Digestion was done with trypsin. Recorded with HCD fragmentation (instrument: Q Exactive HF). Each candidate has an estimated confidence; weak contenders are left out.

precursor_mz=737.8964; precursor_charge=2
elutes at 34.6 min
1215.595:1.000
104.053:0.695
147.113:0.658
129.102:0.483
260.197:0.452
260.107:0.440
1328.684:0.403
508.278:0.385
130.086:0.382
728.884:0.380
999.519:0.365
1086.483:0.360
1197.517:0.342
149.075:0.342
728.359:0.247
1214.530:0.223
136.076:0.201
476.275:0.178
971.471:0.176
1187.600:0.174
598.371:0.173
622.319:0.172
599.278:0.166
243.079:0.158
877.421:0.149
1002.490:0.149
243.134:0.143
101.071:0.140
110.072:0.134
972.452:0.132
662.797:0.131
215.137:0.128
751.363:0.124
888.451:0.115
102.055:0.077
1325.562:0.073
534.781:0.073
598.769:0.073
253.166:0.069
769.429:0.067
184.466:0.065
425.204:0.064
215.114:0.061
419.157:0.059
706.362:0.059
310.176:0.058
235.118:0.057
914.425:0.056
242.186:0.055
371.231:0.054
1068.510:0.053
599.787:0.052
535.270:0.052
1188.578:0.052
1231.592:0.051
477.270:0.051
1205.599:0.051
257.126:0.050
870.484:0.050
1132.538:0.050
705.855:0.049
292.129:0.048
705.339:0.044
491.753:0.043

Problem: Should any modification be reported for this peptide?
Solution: No modification to report.

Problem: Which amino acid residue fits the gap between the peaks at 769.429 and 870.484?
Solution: For a gap of 101.055, the match is threonine (T), with residue mass 101.048.

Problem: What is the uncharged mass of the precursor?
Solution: In daltons, 1473.778, from (m/z − 1.00728) × 2.

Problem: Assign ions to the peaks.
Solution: 147.113 y1 +K, 260.197 y2 +L, 476.275 y4 +SE, 706.362 y6 +TE, 877.421 y8 +GN, 1205.599 y11 +SQI, 598.371 b5, 769.429 b7 +GN, 870.484 b8 +T, 999.519 b9 +E, 1215.595 b11 +SE, 1328.684 b12 +L, 129.102 y1-H2O, 130.086 y1-NH3, 242.186 y2-H2O, 371.231 y3-H2O, 1187.600 y11-H2O, 1188.578 y11-NH3, 253.166 b2-NH3, 491.753 b9-NH3^2, 534.781 b10-H2O^2, 535.270 b10-NH3^2, 599.787 b11-NH3^2, 728.884 precursor-H2O^2, 215.137 internal-EL-CO, 243.134 internal-EL, 101.071 imm Q, 102.055 imm E

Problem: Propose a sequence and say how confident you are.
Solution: IRSQIGNTESELK 99%

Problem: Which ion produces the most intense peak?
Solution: Peak m/z 1215.595 -> b11: the first 11 residues (IRSQIGNTESE), charge 1+.

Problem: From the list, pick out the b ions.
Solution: b5, b7, b8, b9, b11 and b12.

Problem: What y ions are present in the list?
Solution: y1, y2, y4, y6, y8 and y11.

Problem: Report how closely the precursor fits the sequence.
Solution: The expected m/z is 737.8966, making the error -0.3 ppm.